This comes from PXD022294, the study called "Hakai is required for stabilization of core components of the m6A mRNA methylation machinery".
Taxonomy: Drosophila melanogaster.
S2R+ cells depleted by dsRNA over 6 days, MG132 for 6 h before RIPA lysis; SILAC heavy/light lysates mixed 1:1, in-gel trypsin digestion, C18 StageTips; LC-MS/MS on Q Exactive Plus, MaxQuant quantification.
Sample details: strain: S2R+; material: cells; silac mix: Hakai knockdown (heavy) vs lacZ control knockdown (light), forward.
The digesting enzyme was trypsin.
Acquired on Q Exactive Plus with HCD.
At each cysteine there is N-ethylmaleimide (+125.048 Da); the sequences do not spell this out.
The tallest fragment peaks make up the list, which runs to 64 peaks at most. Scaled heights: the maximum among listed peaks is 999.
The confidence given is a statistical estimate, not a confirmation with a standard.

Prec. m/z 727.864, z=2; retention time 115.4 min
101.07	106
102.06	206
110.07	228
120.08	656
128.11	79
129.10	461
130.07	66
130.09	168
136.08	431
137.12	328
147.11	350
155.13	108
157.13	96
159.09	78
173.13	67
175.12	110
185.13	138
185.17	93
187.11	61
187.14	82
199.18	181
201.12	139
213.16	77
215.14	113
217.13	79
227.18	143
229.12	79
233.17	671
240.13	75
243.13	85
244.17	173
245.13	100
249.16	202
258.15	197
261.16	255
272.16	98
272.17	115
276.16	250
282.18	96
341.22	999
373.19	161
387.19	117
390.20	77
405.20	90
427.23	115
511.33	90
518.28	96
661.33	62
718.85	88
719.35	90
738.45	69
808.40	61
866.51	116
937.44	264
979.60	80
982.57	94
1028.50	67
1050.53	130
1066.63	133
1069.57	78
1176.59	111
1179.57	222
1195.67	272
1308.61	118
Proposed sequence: [Acetyl]-RLDSFFEIEEK (confidence 65%); else none of these (confidence 35%)
Precursor neutral mass: 1453.713 Da
Explained peaks: 120.08 imm(F), 129.10 y1-18, 147.11 y1, 937.44 b7, 276.16 y2, 1179.57 b9, 102.06 imm(E), 258.15 y2-18, 130.09 y1-17, 1050.53 b8, 1308.61 b10, 387.19 y3-18, 427.23 b3, 518.28 y4, 719.35 prec-17(2+), 405.20 y3, 718.85 prec-18(2+), 390.20 int(FEI), 1028.50 y8, 661.33 b5, 808.40 b6